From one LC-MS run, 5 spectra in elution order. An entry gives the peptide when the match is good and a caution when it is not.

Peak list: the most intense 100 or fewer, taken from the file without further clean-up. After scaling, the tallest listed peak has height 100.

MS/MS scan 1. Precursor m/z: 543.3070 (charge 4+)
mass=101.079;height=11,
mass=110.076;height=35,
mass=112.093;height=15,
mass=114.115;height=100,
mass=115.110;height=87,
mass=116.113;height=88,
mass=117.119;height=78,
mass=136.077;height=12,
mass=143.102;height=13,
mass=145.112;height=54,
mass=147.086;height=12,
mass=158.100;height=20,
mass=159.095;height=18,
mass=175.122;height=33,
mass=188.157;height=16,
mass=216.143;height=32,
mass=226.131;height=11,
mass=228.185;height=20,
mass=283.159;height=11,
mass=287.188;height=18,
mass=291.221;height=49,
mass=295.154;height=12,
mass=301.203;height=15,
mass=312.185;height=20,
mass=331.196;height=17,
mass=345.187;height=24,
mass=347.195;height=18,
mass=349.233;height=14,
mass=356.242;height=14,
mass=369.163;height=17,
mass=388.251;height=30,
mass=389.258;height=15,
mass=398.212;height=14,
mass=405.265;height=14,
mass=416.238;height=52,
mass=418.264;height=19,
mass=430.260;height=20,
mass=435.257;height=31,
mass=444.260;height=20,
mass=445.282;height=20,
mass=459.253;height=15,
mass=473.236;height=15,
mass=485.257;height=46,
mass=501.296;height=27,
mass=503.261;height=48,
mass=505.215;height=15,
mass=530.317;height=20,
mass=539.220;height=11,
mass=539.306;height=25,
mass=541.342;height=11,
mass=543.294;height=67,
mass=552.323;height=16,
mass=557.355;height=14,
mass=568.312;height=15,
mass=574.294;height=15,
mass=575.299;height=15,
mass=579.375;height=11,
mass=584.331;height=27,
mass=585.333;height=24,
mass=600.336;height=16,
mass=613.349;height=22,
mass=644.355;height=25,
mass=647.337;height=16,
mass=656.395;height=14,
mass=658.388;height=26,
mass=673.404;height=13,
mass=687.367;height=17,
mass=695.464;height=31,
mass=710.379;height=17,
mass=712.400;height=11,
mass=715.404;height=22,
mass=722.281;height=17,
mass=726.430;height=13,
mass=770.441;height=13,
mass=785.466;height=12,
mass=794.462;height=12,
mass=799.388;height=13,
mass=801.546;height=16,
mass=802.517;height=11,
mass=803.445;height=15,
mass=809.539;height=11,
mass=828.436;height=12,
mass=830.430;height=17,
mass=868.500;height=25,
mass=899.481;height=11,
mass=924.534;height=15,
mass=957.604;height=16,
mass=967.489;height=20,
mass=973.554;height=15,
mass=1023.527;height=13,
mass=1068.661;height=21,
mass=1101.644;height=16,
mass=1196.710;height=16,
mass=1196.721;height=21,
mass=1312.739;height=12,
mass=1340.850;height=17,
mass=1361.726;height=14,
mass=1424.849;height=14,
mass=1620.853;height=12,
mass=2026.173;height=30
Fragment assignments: y1 (175.122); y2 (312.185); y5 (539.306); y9 (1068.661); y10 (1340.850); b1 (216.143); b2 (287.188); b4 (503.261); b6 (715.404); b7 (830.430); y2-NH3 (295.154); y6-NH3 (794.462); b3-H2O (398.212); b4-H2O (485.257); reporter ion (114.115); reporter ion (115.110); reporter ion (116.113); reporter ion (117.119)
Proposed sequence: [iTRAQ4plex]-AAESVIDK[iTRAQ4plex]TVGK[iTRAQ4plex]GVAHR
Match probability: 30%

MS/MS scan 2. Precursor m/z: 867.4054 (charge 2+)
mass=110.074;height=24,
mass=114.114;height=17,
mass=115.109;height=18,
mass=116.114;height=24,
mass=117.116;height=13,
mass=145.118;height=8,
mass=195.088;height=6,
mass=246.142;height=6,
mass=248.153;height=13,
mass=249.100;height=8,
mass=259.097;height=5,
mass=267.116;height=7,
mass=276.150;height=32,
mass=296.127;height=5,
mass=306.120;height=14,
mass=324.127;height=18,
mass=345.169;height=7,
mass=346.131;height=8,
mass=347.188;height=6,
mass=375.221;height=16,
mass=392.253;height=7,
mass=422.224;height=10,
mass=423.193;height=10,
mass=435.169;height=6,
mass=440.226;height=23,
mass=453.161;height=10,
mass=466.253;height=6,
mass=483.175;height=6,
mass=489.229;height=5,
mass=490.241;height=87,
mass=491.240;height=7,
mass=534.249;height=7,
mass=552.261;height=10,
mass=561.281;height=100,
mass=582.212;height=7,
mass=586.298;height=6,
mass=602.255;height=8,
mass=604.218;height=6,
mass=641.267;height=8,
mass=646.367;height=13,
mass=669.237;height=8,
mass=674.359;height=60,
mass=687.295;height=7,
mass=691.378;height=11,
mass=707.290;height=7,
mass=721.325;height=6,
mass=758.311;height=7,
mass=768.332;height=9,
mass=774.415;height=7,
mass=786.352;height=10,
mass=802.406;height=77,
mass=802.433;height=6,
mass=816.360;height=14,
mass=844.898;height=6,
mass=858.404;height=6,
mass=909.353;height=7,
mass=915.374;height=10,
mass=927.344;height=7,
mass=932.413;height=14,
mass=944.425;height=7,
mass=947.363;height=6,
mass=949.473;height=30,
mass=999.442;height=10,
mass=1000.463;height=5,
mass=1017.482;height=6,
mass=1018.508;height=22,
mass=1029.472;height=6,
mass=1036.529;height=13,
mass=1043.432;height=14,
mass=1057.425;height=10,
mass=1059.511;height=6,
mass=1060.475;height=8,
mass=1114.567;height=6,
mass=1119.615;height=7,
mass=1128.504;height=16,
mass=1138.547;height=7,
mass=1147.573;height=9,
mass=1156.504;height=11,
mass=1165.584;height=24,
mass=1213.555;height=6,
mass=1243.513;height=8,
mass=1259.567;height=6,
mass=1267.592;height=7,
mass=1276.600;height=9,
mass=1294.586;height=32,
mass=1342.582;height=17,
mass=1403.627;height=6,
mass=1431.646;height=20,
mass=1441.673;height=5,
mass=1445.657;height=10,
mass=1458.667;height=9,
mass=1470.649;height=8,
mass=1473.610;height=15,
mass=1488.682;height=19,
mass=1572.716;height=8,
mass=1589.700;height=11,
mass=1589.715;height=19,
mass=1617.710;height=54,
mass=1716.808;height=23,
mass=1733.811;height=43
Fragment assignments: no ion series assigned
Proposed sequence: unidentified

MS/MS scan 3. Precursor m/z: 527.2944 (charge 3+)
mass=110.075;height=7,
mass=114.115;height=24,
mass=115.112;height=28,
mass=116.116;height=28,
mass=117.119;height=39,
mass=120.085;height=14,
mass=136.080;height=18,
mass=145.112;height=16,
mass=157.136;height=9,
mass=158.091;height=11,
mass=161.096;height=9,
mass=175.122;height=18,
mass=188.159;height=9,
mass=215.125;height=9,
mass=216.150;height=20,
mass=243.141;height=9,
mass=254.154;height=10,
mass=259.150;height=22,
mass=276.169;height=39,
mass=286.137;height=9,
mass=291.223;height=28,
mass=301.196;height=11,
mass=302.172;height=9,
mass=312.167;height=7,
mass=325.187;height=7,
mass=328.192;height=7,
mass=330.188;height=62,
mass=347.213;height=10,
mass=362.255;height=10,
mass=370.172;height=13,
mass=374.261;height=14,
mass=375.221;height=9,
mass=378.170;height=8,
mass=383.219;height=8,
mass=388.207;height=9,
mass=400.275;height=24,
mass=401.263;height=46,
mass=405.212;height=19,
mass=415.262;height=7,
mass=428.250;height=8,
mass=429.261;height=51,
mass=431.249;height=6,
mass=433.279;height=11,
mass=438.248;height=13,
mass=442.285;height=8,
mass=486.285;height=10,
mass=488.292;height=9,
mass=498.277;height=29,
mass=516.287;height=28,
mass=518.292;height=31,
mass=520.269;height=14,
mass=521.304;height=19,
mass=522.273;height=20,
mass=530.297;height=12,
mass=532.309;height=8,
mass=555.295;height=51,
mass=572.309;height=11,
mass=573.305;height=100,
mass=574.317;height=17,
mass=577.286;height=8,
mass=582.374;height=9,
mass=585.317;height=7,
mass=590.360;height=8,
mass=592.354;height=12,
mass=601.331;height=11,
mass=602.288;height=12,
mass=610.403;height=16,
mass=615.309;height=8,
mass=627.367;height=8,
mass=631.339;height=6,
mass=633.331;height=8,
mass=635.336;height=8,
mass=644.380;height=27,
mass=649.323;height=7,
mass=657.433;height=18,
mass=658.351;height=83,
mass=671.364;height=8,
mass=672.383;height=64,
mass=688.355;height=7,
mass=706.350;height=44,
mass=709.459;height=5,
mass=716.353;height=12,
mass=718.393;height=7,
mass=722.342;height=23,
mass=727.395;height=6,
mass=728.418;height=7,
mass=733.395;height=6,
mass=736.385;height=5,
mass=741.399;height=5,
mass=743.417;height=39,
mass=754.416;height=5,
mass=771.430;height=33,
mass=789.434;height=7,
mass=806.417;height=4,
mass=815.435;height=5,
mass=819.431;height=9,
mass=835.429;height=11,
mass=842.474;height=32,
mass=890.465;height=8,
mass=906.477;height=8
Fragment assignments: no ion series assigned
Proposed sequence: not identified

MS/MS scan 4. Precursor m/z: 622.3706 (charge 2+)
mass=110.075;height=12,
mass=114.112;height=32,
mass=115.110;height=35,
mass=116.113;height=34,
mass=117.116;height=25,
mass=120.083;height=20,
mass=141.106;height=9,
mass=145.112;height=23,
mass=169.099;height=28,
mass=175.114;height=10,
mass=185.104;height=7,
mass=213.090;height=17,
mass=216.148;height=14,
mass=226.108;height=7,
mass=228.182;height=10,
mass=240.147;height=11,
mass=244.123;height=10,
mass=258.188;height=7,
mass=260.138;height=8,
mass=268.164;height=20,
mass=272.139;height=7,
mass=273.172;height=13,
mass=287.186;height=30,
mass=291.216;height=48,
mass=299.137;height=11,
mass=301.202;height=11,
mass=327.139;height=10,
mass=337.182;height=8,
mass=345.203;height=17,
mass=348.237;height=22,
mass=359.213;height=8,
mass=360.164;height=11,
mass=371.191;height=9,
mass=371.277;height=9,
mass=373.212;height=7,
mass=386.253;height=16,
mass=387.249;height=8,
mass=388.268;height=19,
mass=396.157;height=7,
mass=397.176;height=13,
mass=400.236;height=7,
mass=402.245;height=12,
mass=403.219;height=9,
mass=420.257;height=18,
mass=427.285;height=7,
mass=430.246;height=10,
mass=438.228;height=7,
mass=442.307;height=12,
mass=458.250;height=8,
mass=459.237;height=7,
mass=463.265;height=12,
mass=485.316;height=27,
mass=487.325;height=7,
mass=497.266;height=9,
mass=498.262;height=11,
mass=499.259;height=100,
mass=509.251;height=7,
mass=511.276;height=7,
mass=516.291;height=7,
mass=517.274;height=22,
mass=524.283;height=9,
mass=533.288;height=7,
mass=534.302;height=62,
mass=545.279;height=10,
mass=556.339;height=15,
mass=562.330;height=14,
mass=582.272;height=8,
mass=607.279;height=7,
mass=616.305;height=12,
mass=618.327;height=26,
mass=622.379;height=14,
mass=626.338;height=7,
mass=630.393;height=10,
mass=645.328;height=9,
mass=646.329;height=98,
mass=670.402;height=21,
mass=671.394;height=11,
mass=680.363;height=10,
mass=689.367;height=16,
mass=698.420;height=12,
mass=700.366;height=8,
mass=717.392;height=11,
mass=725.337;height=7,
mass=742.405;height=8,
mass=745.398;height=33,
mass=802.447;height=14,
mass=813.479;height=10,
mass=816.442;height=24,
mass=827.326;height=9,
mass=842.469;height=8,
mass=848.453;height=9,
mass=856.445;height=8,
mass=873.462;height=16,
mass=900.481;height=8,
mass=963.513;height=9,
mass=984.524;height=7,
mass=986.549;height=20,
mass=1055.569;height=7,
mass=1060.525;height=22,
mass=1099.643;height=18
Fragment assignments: y6 (618.327); y7 (689.367); y8 (802.447); y9 (873.462); y10 (986.549); b1 (258.188); b2 (371.277); b3 (442.307); y9-NH3 (856.445); p++ (622.379); reporter ion (114.112); reporter ion (115.110); reporter ion (116.113); reporter ion (117.116)
Proposed sequence: [iTRAQ4plex]-ILAIASADLGR
Match probability: 60%

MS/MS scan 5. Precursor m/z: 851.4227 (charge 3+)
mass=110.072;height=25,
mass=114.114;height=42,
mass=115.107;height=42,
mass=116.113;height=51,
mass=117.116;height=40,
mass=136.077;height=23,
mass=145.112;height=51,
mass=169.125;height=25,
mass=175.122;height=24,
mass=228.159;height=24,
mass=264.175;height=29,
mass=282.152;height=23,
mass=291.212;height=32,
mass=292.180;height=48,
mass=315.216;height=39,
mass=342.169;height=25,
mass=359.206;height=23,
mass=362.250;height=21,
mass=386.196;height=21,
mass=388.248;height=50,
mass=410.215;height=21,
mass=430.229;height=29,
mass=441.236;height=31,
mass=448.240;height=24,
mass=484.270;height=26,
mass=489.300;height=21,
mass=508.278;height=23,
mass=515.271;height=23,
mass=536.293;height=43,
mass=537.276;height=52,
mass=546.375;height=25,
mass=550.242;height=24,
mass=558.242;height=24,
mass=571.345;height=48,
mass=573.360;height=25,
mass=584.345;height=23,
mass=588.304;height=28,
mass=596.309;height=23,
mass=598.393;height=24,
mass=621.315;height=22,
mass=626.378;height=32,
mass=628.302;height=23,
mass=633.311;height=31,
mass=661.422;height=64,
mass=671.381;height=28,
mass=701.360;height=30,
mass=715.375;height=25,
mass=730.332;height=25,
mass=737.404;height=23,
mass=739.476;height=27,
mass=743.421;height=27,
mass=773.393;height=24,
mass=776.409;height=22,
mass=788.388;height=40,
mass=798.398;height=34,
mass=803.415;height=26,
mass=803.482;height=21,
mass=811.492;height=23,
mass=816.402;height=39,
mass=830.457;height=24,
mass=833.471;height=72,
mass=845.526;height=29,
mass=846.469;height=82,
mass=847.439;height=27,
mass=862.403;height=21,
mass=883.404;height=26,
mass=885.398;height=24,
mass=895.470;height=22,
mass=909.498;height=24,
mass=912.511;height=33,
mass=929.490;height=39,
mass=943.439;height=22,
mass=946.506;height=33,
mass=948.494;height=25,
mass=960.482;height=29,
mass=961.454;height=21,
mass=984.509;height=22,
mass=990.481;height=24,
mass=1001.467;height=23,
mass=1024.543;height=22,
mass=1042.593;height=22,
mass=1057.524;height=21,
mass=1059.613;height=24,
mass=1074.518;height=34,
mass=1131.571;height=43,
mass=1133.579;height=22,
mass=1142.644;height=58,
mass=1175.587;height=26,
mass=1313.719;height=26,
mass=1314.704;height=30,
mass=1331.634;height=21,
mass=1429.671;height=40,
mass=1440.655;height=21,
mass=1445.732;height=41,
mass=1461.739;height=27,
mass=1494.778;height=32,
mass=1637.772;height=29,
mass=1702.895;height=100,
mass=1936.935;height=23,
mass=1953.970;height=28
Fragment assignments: no ion series assigned
Proposed sequence: no reliable match

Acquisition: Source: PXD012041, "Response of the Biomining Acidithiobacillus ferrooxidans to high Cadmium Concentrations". Biological source: Acidithiobacillus ferrooxidans ATCC 53993. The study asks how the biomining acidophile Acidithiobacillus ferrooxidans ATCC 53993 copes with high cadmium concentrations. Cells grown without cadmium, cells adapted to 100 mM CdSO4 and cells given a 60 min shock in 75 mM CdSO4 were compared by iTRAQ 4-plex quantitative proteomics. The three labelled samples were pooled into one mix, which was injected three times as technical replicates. Sample conditions: strain: ATCC 53993; material: cells; itraq mix: control (114), adapted to 100 mM CdSO4 (115), 60 min shock in 75 mM CdSO4 (116). Proteins were digested with trypsin. The peptides were measured on TripleTOF 5600.